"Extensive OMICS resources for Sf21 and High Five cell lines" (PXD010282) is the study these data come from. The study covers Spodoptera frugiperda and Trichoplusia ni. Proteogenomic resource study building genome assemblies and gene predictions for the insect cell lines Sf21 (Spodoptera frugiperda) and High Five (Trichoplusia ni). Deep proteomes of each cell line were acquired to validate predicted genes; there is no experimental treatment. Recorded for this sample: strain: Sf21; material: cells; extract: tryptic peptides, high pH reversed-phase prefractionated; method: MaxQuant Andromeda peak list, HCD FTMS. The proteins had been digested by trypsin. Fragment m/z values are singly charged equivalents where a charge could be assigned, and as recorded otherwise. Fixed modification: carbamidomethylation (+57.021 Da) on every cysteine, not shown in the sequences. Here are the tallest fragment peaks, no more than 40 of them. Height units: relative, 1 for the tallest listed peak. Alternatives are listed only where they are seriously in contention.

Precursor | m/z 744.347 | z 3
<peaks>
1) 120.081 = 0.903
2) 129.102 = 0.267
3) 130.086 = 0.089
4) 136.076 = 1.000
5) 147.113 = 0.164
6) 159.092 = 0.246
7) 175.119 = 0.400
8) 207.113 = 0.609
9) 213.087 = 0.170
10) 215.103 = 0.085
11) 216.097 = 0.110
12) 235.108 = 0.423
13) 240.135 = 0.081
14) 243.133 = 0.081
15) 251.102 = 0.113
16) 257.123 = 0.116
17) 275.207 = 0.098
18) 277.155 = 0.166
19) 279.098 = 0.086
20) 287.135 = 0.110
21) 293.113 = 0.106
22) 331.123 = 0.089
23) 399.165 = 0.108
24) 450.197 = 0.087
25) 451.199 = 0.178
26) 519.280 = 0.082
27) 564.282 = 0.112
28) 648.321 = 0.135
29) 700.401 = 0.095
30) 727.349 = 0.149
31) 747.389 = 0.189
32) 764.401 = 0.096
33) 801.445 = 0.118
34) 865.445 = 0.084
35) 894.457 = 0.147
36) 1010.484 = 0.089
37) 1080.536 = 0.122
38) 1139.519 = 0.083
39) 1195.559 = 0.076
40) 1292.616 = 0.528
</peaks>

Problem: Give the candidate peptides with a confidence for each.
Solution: YAFNDTNLPDWFVEDEKK
Confidence in the match: 99%

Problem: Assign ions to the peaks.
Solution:
imm. F: 120.081
y1-H2O: 129.102
y1-NH3: 130.086
imm. Y: 136.076
y1: 147.113
imm. W: 159.092
a2: 207.113
int PD: 213.087
int TN: 216.097
b2: 235.108
y2: 275.207
int NDT: 331.123
int PDW: 399.165
y4: 519.280
y5: 648.321
y6: 747.389
y7: 894.457
y8: 1080.536
y9: 1195.559
y10: 1292.616

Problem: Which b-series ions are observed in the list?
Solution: b2.

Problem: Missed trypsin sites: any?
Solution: Cleavage did not occur after K17; the total is 1.